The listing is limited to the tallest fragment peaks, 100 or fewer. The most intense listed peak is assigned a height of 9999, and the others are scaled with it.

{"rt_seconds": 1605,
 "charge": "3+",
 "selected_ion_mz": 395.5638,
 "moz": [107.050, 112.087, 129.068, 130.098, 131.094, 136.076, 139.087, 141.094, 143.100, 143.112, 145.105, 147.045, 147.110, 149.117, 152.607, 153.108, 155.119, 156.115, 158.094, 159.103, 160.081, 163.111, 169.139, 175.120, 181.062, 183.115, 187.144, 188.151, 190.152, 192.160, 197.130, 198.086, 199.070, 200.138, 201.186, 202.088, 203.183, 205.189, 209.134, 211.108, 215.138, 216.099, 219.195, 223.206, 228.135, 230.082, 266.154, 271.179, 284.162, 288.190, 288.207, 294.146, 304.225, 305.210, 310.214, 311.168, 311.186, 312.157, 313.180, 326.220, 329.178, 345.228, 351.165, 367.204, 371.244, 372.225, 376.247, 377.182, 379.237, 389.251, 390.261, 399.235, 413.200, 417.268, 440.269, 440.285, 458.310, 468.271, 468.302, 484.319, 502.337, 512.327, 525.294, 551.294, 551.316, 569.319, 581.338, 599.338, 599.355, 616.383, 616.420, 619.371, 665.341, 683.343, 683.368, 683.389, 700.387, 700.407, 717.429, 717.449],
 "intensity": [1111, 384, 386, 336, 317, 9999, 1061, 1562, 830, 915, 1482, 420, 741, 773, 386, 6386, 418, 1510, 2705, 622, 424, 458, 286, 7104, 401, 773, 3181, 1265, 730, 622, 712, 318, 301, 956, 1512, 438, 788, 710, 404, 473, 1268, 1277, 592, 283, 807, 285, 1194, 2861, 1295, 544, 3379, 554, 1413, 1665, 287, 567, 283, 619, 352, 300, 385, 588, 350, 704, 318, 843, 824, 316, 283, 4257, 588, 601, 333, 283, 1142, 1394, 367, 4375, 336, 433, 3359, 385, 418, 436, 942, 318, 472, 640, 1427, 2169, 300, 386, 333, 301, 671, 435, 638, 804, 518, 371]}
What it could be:
1. [iTRAQ8plex]-YTNLTLR, probability 99%
Theoretical neutral mass: 1183.6868 Da
Precursor mass error: -14.5 ppm
Bonds covered: 6 of 6
Protein match: WD repeat domain 1 (WDR1, A0ABI7ZXA9)
Protein positions: 390-396
Taxon: Felis catus
Precursor neutral mass: 1183.670 Da
Peak labels:
* 175.120 = y_1+
* 288.207 = y_2+
* 389.251 = y_3+
* 502.337 = y_4+
* 616.383 = y_5+
* 717.429 = y_6+
* 468.271 = b_1+
* 569.319 = b_2+
* 683.368 = b_3+
* 158.094 = y_1-NH3+
* 271.179 = y_2-NH3+
* 371.244 = y_3-H2O+
* 372.225 = y_3-NH3+
* 484.319 = y_4-H2O+
* 599.355 = y_5-NH3+
* 700.407 = y_6-NH3+
* 551.316 = b_2-H2O+
* 440.285 = a_1+
* 187.144 = int(LT-CO)
* 197.130 = int(LT-H2O)
* 200.138 = int(NL-CO)
* 215.138 = int(LT)
* 216.099 = int(TN)
* 228.135 = int(NL)
* 112.087 = imm(R-NH3)
* 136.076 = imm(Y)

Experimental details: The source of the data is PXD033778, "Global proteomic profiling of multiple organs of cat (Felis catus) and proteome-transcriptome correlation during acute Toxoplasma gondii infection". Material from Felis catus was analysed. The sample was digested using trypsin. Acquisition instrument: TripleTOF 5600.